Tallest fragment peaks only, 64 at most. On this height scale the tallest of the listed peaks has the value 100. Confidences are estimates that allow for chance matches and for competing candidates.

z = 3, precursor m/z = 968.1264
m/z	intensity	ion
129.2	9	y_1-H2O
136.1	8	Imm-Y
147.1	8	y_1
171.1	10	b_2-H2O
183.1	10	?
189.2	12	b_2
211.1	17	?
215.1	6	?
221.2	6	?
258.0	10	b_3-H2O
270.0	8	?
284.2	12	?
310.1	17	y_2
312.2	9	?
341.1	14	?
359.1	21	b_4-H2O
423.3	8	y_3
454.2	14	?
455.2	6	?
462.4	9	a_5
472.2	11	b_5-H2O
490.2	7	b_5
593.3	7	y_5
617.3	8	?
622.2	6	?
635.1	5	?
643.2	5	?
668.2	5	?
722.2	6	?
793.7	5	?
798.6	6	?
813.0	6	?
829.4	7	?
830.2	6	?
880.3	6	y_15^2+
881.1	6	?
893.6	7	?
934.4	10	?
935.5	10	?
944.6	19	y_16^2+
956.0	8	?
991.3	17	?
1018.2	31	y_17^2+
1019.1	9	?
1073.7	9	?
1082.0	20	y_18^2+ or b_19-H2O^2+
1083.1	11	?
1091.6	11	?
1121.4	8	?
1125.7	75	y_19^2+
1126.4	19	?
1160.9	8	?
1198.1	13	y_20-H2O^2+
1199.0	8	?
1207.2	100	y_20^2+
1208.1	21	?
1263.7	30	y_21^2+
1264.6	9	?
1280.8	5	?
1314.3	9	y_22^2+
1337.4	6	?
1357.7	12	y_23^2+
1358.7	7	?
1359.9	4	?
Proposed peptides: {"STSTLYSQFQTAESENRSYEGILYK": "99%"}
Elemental formula: C127H192N32O46; Theoretical neutral mass: 2901.3668 Da; Bonds covered: 12 of 24; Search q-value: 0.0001; Protein: Myotubularin-related protein 5 (Sbf1, Q6ZPE2); Observed mass: 2901.357 Da

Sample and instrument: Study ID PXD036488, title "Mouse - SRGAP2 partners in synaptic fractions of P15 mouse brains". Material from Mus musculus was analysed. The sample: strain: Swiss; material: brain synaptic membrane fraction; time: postnatal day 15; extract: co-immunoprecipitation, on-bead tryptic digest. Protease used: trypsin. Fragmentation was carried out by HCD, with Orbitrap Fusion as the instrument. Fragment tolerance: 0.5 m/z.